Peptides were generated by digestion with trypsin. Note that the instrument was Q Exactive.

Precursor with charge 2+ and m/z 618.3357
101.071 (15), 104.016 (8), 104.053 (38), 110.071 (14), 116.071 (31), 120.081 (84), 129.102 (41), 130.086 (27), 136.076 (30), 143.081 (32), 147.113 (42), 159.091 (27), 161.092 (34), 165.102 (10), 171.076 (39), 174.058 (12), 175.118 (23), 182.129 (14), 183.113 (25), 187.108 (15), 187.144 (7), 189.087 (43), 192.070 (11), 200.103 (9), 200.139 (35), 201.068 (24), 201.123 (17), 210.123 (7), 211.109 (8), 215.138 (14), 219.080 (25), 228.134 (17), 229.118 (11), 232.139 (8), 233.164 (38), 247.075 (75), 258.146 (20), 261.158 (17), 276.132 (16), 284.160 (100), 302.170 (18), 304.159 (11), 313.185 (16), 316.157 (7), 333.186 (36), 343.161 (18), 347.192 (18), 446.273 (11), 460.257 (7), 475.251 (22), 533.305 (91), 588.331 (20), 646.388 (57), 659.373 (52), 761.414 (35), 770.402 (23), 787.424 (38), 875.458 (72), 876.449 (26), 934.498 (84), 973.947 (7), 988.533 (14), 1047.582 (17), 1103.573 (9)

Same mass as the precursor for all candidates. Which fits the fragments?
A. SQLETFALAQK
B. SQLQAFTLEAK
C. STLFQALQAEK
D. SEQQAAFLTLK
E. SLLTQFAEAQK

Answer: C
b and y ions that find a matching peak: 1 for A, 2 for B, 11 for C, 2 for D and 4 for E.

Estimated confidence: 0.99
Peak assignments:
immonium Q: 101.071
immonium F: 120.081
y1-H2O: 129.102
y1-NH3: 130.086
y1: 147.113
a2: 161.092
b2-H2O: 171.076
internal TL-CO: 187.144
b2: 189.087
internal QA: 200.103
internal TL: 215.138
internal LF-CO: 233.164
y2-H2O: 258.146
internal LF: 261.158
internal FQ: 276.132
b3-H2O: 284.160
b3: 302.170
internal QAL: 313.185
y3: 347.192
internal LFQA: 460.257
y4: 475.251
y5: 588.331
y6: 659.373
b7: 761.414
y7-NH3: 770.402
y7: 787.424
y8: 934.498
y9: 1047.582